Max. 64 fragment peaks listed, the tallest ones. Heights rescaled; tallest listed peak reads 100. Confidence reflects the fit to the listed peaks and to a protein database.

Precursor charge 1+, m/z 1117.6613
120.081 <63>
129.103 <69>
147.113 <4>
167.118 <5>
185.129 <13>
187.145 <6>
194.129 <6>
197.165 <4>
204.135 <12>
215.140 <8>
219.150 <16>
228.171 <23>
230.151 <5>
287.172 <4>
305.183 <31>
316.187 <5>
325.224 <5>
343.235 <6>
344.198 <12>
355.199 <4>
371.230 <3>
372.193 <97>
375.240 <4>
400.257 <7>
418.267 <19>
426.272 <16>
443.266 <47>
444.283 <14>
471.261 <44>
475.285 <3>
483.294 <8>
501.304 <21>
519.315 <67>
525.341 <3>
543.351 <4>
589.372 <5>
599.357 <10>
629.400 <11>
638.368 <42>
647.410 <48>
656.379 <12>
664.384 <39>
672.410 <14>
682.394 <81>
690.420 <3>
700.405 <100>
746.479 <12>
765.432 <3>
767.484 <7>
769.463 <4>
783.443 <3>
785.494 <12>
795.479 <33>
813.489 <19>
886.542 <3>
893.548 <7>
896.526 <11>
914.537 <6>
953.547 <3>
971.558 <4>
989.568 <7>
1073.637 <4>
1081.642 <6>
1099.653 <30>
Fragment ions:
* 147.113 = y1+ +K
* 204.135 = y2+ +G
* 305.183 = y3+ +T
* 418.267 = y4+ +L
* 519.315 = y5+ +T
* 647.410 = y6+ +K
* 746.479 = y7+ +V
* 893.548 = y8+ +F
* 372.193 = b3+ +[-17.0265]-QIF
* 471.261 = b4+ +V
* 599.357 = b5+ +K
* 700.405 = b6+ +T
* 813.489 = b7+ +L
* 914.537 = b8+ +T
* 971.558 = b9+ +G
* 129.103 = y1-H2O+
* 287.172 = y3-H2O+
* 400.257 = y4-H2O+
* 501.304 = y5-H2O+
* 629.400 = y6-H2O+
* 682.394 = b6-H2O+
* 795.479 = b7-H2O+
* 896.526 = b8-H2O+
* 953.547 = b9-H2O+
* 344.198 = a3+
* 443.266 = a4+
* 672.410 = a6+
* 785.494 = a7+
* 886.542 = a8+
* 1099.653 = precursor-H2O+
* 187.145 = int(TL-CO)
* 215.140 = int(TL)
* 228.171 = int(VK)
* 230.151 = int(KT)
* 316.187 = int(TLT)
* 325.224 = int(KTL-H2O)
* 343.235 = int(KTL)
* 375.240 = int(FVK)
* 444.283 = int(KTLT)
* 120.081 = Imm-F
Best match: [-17.0265]-QIFVKTLTGK (very strong, 99%)
Modified residues: cyclisation to pyroglutamate on the N-terminus; Molecular formula: C53H88N12O14; Monoisotopic mass: 1116.6543 Da; Backbone bonds with an ion: 8 of 9; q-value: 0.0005

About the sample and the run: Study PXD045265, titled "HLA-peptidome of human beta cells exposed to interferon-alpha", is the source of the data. This sample is of Homo sapiens origin. The sample: strain: ECN90 beta-cell line; material: pancreatic beta cells; treatment: interferon-alpha; fraction: odd HPLC fractions pool. The peptides were measured without protease digestion. Data acquired on Q Exactive HF.